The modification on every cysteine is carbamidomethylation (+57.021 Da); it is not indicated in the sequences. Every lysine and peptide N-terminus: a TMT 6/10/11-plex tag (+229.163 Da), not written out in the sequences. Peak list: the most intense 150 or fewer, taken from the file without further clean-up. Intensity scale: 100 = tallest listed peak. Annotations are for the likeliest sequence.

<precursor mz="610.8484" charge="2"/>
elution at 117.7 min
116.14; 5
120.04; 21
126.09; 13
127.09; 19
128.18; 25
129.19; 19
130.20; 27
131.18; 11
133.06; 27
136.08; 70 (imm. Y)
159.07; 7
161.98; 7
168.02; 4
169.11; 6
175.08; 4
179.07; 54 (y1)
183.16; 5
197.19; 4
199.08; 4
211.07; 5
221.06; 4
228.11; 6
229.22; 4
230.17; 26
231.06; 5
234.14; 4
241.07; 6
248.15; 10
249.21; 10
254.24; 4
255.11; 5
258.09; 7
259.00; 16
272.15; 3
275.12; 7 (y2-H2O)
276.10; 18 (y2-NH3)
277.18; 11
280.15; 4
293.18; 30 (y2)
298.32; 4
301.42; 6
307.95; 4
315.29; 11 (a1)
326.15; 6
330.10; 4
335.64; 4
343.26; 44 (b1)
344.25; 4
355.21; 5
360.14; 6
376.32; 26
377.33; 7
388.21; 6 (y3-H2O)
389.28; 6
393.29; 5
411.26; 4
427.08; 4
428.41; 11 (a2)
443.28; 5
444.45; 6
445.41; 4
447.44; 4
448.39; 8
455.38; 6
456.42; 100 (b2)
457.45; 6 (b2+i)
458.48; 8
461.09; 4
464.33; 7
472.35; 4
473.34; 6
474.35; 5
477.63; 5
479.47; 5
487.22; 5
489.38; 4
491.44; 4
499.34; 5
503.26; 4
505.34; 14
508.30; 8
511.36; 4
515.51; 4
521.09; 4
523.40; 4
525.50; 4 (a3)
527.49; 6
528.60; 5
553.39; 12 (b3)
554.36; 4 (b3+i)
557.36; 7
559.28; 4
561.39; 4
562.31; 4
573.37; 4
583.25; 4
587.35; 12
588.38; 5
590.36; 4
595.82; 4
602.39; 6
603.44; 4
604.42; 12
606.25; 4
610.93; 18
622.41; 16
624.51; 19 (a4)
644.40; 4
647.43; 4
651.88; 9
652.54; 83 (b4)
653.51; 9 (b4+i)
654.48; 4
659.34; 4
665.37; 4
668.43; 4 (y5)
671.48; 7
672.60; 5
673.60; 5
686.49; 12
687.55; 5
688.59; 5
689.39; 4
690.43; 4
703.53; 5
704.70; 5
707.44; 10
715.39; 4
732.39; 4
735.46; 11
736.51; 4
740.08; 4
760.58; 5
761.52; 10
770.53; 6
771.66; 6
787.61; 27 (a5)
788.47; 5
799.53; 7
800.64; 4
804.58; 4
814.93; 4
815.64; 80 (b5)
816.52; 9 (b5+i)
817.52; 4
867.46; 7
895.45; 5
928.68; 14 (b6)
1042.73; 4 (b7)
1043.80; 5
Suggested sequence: LLPVYLNC (0.99)
Elemental formula: C54[13C]4H94N11[15N]O14S
Explained intensity: 42%
Backbone bonds with an ion: 7 of 7
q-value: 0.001
Source protein: Protein transport protein Sec24C (SEC24C, P53992)
Order taken from the database: none

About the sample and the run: Taxonomy: Homo sapiens. Peptides were generated by digestion with trypsin. How were the spectra acquired? On Orbitrap Fusion, using HCD. Fragment tolerance: 0.5 m/z.